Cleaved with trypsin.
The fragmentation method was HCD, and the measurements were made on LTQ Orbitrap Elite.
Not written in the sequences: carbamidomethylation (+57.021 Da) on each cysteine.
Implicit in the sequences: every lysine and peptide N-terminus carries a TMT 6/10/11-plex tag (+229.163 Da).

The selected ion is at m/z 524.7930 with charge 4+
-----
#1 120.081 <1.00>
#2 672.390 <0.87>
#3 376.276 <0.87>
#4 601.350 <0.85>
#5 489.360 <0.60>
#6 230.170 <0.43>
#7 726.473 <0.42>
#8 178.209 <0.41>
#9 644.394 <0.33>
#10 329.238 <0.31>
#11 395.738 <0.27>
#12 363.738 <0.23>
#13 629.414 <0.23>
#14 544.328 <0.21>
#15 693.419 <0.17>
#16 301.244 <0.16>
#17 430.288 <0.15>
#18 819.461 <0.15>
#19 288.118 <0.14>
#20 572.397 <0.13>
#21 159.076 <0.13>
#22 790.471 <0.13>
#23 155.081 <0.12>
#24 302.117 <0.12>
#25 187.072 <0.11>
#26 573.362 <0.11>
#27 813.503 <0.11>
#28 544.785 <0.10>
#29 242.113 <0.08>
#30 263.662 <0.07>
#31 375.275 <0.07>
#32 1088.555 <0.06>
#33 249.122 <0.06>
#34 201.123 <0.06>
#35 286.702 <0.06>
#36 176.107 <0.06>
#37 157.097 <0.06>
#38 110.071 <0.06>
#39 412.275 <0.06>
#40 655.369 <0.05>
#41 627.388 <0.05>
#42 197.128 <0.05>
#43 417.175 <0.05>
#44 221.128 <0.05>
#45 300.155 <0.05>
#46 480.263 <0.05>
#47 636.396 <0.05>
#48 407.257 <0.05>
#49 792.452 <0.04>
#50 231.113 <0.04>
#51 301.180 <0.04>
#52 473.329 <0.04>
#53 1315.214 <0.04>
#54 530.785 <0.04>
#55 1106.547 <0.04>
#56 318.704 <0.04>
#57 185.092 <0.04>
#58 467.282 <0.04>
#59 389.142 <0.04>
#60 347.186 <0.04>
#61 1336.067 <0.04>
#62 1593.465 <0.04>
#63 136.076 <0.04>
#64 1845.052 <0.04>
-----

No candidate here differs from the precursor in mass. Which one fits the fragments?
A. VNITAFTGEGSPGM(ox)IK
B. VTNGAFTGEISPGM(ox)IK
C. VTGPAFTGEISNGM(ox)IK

B fits best. Matched b and y ions by option: 8 for A, 13 for B and 7 for C.

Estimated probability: 99%
Explained peaks: 376.28 [y1]; 489.36 [y2]; 636.40 [y3]; 318.70 [y3^2+]; 693.42 [y4]; 790.47 [y5]; 395.74 [y5^2+]; 329.24 [b1]; 430.29 [b2]; 544.33 [b3]; 601.35 [b4]; 672.39 [b5]; 819.46 [b6]; 572.40 [y3-64]; 286.70 [y3-64^2+]; 726.47 [y5-64]; 363.74 [y5-64^2+]; 813.50 [y6-64]; 412.28 [b2-18]; 655.37 [b5-17]; 1088.56 [b9-18]; 301.24 [a1]; 644.39 [a5]; 155.08 [int(PG)]; 157.10 [int(SP-28)]; 159.08 [int(TG)]; 185.09 [int(SP)]; 187.07 [int(GE)]; 201.12 [int(IS)]; 221.13 [int(FT-28)]; 231.11 [int(FT-18)]; 242.11 [int(SPG)]; 249.12 [int(FT)]; 288.12 [int(TGE)]; 300.16 [int(GEI)]; 302.12 [int(PGM(ox))]; 120.08 [F immonium]; 230.17 [whole tag]